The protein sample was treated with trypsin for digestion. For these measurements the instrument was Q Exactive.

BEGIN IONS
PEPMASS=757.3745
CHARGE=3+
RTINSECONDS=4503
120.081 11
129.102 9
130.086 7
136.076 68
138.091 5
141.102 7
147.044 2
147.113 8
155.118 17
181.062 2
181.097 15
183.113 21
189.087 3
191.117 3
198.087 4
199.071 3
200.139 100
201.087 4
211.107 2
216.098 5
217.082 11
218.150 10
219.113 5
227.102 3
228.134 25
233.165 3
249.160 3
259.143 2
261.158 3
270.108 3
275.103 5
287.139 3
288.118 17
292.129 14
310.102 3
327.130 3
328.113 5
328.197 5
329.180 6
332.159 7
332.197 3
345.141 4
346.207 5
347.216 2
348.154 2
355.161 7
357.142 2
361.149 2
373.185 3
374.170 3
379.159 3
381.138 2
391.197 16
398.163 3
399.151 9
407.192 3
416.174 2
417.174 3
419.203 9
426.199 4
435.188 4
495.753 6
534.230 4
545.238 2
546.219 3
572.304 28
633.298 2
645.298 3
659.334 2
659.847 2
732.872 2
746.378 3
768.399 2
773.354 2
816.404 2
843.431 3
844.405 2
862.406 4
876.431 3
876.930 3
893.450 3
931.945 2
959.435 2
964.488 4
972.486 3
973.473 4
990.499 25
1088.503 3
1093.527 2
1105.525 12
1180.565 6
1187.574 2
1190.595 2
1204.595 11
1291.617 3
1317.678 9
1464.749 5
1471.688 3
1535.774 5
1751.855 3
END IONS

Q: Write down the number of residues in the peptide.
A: 19 residues in total.

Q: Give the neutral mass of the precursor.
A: In daltons, 2269.102, from (m/z − 1.00728) × 3.

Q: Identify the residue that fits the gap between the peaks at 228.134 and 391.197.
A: Gap: 163.063 | Match: tyrosine (Y) | Residue mass: 163.063

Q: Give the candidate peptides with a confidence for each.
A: NLYQSEAFLVDFRDPEQAK (0.99)

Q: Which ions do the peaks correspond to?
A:
200.139: a(2)
136.076: Y immonium
572.304: y(5)
990.499: y(8)
228.134: b(2)
288.118: int(SEA)
391.197: b(3)
292.129: int(YQ)
1105.525: y(9)
1204.595: y(10)
120.081: F immonium
217.082: int(SE)
218.150: y(2)
1317.678: y(11)
419.203: int(DFR)
129.102: y(1)-H2O
147.113: y(1)
130.086: y(1)-NH3
355.161: int(PEQ)
495.753: y(8)(2+)
329.180: y(3)-NH3
328.197: y(3)-H2O
1464.749: y(12)
346.207: y(3)
1535.774: y(13)
216.098: int(QS)
219.113: int(AF)
435.188: int(SEAF)
198.087: int(QS-H2O)
534.230: int(DFRD)
426.199: int(PEQA)
201.087: int(EA)
973.473: y(8)-NH3
345.141: int(QSE)
876.930: y(15)(2+) isotope
327.130: int(QSE-H2O)
332.197: int(AFL)
1751.855: y(15)
843.431: y(7)
373.185: b(3)-H2O
233.165: int(FL-CO)
261.158: int(FL)
189.087: int(SE-CO)
972.486: y(8)-H2O
227.102: int(PE)
270.108: int(SEA-H2O)
374.170: b(3)-NH3
191.117: int(AF-CO)
876.431: y(15)(2+)
379.159: int(YQS)
1088.503: y(9)-NH3
199.071: int(SE-H2O)
732.872: y(12)(2+)
348.154: int(EAF)
931.945: y(16)-NH3(2+)
361.149: int(YQS-H2O)
768.399: y(13)(2+)
416.174: int(QSEA)
211.107: b(2)-NH3
1187.574: y(10)-NH3

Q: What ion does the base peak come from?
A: What appears at m/z 200.139 is a(2), namely the first 2 residues (NL), charge 1+, minus CO.

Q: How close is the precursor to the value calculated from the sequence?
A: Error +0.1 ppm vs. calculated m/z 757.3744.

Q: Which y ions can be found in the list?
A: y1, y2, y3, y5, y7, y8, y9, y10, y11, y12, y13 and y15.